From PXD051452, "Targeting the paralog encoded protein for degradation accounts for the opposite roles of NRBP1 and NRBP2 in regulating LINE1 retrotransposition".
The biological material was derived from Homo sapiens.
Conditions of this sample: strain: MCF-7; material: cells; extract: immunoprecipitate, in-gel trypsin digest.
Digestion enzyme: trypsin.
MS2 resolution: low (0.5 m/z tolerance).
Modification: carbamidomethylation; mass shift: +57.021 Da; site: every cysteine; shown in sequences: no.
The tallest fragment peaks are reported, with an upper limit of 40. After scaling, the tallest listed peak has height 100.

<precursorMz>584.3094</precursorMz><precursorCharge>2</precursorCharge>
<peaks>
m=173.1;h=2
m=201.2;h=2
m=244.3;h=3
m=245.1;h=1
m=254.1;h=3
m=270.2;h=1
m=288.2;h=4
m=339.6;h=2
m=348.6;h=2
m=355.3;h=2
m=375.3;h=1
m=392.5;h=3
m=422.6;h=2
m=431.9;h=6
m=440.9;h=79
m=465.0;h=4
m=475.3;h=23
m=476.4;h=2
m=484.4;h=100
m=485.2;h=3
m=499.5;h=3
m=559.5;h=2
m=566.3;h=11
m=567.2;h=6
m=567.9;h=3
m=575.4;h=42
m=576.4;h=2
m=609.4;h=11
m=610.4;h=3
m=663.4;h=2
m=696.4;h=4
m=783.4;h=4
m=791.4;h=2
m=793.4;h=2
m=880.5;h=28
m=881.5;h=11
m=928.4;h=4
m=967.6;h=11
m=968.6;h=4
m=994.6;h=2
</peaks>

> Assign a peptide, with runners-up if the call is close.
SLSPSSPHTVR - very high

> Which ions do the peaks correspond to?
173.1 (a2) | 201.2 (b2) | 270.2 (b3-H2O) | 288.2 (b3) | 375.3 (y3) | 431.9 (y8-H2O 2+) | 440.9 (y8 2+) | 475.3 (y9-H2O 2+) | 484.4 (y9 2+) | 575.4 (prec-H2O 2+) | 609.4 (y5) | 610.4 (y5 iso1) | 696.4 (y6) | 783.4 (y7) | 793.4 (b8) | 880.5 (y8) | 881.5 (y8 iso1) | 967.6 (y9) | 968.6 (y9 iso1)

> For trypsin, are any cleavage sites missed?
There are none.

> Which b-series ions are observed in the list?
b2, b3 and b8.